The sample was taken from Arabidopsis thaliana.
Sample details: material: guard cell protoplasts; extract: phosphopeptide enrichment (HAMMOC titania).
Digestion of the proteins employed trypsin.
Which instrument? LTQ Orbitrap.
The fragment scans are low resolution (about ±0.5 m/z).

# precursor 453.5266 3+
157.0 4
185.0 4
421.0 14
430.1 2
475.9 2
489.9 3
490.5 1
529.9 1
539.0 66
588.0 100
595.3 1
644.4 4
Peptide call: ALGS(+79.97)FRS(+79.97)QPHV
Confidence: very likely
Mods: phosphorylation on S4 and phosphorylation on S7 | Formula: C53H85N17O21P2 | Precursor mass error: -0.1 ppm | Bonds covered: 3 of 10 | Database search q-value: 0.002 | Precursor neutral mass: 1357.558 Da
Fragment assignments: 588.0: y9²⁺; 539.0: y9-H3PO4²⁺; 421.0: parent-H3PO4³⁺; 644.4: y10²⁺; 185.0: b2; 157.0: a2; 475.9: y7²⁺